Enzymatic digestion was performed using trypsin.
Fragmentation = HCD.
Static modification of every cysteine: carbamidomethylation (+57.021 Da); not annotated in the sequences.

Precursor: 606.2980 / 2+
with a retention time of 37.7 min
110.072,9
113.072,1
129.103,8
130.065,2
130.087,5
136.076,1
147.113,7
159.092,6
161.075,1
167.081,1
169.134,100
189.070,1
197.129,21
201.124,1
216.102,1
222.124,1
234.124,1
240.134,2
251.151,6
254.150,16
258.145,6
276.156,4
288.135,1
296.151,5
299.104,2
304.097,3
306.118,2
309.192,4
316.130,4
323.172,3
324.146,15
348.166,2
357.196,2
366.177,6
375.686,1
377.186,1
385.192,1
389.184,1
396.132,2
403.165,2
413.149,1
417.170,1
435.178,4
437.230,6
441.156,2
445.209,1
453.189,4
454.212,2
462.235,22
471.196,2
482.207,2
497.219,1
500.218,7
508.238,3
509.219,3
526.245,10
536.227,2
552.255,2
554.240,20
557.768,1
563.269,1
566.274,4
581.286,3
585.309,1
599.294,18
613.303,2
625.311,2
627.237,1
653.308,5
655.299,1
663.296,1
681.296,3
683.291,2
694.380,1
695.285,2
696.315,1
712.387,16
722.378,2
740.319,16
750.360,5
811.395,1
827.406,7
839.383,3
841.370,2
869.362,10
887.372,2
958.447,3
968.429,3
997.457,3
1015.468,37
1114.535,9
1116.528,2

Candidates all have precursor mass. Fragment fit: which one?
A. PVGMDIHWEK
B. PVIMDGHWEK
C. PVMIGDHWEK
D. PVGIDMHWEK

Chosen: A (PVGMDIHWEK). Totals of matched b and y ions: 17 for A, 12 for B, 12 for C and 14 for D.

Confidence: near certain, 99%
Fragment ions: 147.113: y1 | 276.156: y2 | 462.235: y3 | 599.294: y4 | 827.406: y6 | 958.447: y7 | 1015.468: y8 | 508.238: y8++ | 1114.535: y9 | 557.768: y9++ | 197.129: b2 | 254.150: b3 | 385.192: b4 | 500.218: b5 | 613.303: b6 | 750.360: b7 | 375.686: b7++ | 129.103: y1-H2O | 130.087: y1-NH3 | 258.145: y2-H2O | 445.209: y3-NH3 | 581.286: y4-H2O | 997.457: y8-H2O | 482.207: b5-H2O | 169.134: a2 | 357.196: a4 | 585.309: a6 | 161.075: internal GM-CO | 189.070: internal GM | 251.151: internal IH | 288.135: internal WE-CO | 296.151: internal HW-CO | 304.097: internal GMD | 316.130: internal WE | 324.146: internal HW | 366.177: internal DIH | 403.165: internal VGMD | 435.178: internal HWE-H2O | 437.230: internal IHW | 453.189: internal HWE | 497.219: internal MDIH | 552.255: internal DIHW | 566.274: internal IHWE | 110.072: immonium H | 159.092: immonium W